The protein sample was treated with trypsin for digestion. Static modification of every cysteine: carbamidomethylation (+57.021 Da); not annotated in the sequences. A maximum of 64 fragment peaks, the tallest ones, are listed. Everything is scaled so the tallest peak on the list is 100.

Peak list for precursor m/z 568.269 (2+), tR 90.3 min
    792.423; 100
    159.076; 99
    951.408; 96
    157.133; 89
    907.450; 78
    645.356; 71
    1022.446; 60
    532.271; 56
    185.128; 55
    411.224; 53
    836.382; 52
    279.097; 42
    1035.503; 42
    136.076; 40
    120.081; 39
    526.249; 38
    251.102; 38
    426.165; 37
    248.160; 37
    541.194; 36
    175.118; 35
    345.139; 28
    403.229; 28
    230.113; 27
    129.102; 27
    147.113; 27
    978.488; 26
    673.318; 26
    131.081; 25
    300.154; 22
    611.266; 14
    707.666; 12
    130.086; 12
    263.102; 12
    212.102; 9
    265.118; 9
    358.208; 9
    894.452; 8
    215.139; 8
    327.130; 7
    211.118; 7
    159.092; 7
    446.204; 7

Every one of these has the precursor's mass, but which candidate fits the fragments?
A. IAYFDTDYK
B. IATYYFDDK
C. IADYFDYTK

C. Compare the matched b and y ions: 5 for A, 4 for B and 10 for C.

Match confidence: 99%
Ions assigned:
120.081,Imm-F
129.102,y1-H2O+
130.086,y1-NH3+
136.076,Imm-Y
147.113,y1+
157.133,a2+
185.128,b2+
248.160,y2+
251.102,DY-CO internal
263.102,FD internal
265.118,YT internal
279.097,DY internal
300.154,b3+
411.224,y3+
426.165,DYF internal
526.249,y4+
541.194,DYFD internal
673.318,y5+
836.382,y6+
951.408,y7+
1022.446,y8+
Another precursor seems to contribute: TGADFLEVER, 2+, precursor 568.78. Ions: b2+ 159.076, y1+ 175.118, b3+ 230.113, b4+ 345.139, y3+ 403.229, y4+ 532.271, y5+ 645.356, y6+ 792.423, y7+ 907.450, y8+ 978.488, y9+ 1035.503